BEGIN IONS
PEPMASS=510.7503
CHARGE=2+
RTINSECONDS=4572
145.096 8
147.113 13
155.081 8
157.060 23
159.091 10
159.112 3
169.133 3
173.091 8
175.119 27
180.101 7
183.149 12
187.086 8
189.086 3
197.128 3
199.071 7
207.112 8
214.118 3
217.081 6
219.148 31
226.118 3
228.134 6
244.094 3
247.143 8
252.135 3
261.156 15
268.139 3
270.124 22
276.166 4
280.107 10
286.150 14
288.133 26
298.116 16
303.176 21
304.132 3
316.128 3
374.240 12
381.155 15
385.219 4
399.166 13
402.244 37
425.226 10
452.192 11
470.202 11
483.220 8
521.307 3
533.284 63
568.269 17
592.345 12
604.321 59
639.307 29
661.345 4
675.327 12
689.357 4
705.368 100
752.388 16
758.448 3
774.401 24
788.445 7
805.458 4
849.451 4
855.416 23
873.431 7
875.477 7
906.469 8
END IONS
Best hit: EWTAMVQR
Chance of being right: 99%
Mods: none
Precursor mass error: +0.2 ppm
Bond coverage: 6 of 7
Species: Bdellovibrio bacteriovorus
Precursor neutral mass: 1019.486 Da
Residues the ladder does not order: E1-W2
Peak labels:
m/z 705.368: y6
m/z 533.284: y4
m/z 604.321: y5
m/z 402.244: y3
m/z 175.119: y1
m/z 288.133: a2
m/z 303.176: y2
m/z 298.116: b2-H2O
m/z 286.150: y2-NH3
m/z 399.166: b3-H2O
m/z 470.202: b4-H2O
m/z 159.091: imm(W)
m/z 145.096: internal TA-CO
m/z 155.081: internal TA-H2O
m/z 173.091: internal TA
m/z 873.431: y7-H2O
m/z 228.134: internal VQ
m/z 385.219: y3-NH3
m/z 304.132: internal TAM
m/z 316.128: b2
Further peaks fit a co-eluting peptide: LGPLAYETR (2+), giving y2 276.166, y4 568.269, y5 639.307, y6 752.388, y8 906.469

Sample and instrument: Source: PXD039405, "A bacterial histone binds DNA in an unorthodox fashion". Sample details: organism: Bdellovibrio bacteriovorus; material: cells; extract: whole cell extract; method: Q Exactive, HCD, 120 min gradient. Protease for the digest: trypsin. The peptide ions were fragmented by HCD.